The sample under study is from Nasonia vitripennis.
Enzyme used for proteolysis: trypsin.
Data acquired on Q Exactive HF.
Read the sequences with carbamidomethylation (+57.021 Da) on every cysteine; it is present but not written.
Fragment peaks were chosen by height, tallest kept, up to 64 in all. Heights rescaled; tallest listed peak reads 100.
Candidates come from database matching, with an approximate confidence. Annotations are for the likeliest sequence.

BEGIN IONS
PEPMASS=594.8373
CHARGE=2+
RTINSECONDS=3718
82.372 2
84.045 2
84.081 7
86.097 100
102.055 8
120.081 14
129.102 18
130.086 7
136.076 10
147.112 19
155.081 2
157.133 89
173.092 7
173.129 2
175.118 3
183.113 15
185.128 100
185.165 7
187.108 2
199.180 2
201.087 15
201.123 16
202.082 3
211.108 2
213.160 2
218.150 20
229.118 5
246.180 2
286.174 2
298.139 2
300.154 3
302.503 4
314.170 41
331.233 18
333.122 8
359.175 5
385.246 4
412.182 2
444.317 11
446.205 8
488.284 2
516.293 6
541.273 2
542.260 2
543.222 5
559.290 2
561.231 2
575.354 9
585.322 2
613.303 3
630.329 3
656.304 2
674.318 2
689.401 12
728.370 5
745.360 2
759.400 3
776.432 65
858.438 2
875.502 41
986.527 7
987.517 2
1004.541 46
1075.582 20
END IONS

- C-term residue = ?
  The residue is lysine (K).

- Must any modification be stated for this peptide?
  Negative.

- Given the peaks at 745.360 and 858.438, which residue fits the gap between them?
  Here the gap is 113.078, a match for leucine or isoleucine (L/I) with its residue mass of 113.084.

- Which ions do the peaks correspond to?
  84.045 (E-H2O immonium), 84.081 (K-NH3 immonium), 86.097 (L/I immonium), 102.055 (E immonium), 129.102 (y(1)-H2O), 130.086 (y(1)-NH3), 147.112 (y(1)), 157.133 (a(2)), 173.092 (AE-CO internal), 185.128 (b(2)), 187.108 (VS internal), 201.087 (AE internal), 201.123 (y(2)-NH3), 202.082 (SN internal), 211.108 (EV-H2O internal), 218.150 (y(2)), 229.118 (EV internal), 286.174 (a(3)), 300.154 (AEV internal), 314.170 (b(3)), 331.233 (y(3)), 333.122 (SNM internal), 359.175 (NML internal), 444.317 (y(4)), 446.205 (SNML internal), 575.354 (y(5)), 689.401 (y(6)), 745.360 (b(7)), 759.400 (y(7)-NH3), 776.432 (y(7)), 858.438 (b(8)), 875.502 (y(8)), 986.527 (y(9)-H2O), 987.517 (y(9)-NH3), 1004.541 (y(9)), 1075.582 (y(10))

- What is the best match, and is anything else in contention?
  LAEVSNMLLAK [confident]

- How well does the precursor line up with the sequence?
  The expected m/z is 594.8365, making the error +1.4 ppm.

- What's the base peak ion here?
  It is b(2) at m/z 185.128: the first 2 residues (LA), charge 1+.

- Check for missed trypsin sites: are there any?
  It has none.

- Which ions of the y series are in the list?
  y1, y2, y3, y4, y5, y6, y7, y8, y9 and y10.